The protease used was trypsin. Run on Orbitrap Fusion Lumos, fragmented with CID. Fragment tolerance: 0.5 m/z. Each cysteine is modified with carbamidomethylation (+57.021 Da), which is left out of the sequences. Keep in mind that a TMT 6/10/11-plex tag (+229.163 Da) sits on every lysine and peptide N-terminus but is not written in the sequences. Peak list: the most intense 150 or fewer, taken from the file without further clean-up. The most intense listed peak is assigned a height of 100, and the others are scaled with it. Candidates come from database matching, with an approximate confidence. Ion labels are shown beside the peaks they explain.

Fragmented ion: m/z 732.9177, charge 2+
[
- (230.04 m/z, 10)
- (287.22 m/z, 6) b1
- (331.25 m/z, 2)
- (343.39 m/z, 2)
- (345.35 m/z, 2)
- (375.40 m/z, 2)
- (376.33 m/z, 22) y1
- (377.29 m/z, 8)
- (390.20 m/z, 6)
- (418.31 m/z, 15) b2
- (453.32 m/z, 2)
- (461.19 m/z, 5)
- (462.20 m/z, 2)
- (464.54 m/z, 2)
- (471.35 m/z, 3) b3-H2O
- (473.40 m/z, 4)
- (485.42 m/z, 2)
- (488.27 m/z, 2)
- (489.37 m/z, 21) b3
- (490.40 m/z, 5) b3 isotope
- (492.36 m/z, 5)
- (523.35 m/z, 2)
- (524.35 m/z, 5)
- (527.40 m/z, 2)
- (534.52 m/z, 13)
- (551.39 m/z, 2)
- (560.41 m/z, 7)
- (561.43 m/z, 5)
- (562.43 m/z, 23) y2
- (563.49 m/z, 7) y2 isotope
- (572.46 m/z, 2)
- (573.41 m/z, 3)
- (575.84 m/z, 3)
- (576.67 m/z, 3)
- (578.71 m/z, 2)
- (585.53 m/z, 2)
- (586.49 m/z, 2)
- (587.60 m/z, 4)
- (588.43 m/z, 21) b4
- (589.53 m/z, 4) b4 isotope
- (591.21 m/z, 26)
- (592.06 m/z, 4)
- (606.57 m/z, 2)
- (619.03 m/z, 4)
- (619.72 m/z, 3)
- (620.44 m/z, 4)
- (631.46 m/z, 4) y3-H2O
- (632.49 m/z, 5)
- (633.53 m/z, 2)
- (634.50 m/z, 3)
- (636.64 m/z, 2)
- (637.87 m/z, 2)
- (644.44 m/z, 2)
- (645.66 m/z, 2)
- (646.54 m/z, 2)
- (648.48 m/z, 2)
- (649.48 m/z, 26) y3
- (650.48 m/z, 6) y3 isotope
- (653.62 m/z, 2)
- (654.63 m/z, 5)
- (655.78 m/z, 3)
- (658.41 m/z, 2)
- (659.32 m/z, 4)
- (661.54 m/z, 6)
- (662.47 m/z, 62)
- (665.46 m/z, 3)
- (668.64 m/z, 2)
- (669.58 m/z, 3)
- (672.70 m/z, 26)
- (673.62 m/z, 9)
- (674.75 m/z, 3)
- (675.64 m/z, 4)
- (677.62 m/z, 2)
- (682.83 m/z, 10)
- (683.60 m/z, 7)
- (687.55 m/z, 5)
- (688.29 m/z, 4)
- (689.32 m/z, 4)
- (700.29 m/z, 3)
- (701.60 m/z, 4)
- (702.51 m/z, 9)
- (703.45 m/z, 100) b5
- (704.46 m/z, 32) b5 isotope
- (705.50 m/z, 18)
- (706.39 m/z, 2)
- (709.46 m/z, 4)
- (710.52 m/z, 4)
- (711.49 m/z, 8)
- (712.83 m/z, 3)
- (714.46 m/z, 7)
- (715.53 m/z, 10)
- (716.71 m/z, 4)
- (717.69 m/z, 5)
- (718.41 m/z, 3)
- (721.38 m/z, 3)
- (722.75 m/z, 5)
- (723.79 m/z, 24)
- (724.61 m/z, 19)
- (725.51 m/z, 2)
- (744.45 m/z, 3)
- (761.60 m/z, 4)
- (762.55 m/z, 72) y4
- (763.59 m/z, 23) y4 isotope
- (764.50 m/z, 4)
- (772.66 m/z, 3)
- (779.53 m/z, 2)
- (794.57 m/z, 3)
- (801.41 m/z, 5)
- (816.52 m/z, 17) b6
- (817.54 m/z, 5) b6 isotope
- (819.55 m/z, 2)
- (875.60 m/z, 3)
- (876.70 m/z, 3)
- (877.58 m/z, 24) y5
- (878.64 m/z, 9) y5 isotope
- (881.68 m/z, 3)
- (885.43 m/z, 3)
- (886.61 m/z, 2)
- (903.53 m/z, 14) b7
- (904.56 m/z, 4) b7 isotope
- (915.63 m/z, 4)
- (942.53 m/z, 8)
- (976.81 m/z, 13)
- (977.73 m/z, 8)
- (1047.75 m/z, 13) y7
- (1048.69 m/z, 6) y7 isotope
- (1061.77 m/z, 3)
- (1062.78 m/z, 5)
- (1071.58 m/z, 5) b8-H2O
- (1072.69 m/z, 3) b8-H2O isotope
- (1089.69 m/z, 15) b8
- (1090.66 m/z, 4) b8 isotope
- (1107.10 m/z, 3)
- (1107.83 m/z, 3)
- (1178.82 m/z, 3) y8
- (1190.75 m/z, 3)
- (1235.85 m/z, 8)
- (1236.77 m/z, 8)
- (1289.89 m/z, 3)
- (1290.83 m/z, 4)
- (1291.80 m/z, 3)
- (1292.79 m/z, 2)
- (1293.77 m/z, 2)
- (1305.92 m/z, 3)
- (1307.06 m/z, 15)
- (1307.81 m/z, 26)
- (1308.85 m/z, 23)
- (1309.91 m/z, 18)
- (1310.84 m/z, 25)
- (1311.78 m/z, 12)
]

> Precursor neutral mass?
The m/z less the proton mass (1.00728), all multiplied by 2, is 1463.821 Da.

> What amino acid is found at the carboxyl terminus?
That is lysine (K).

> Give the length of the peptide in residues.
Residue count: 9.

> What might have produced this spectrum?
GMAVDLSWK, 99%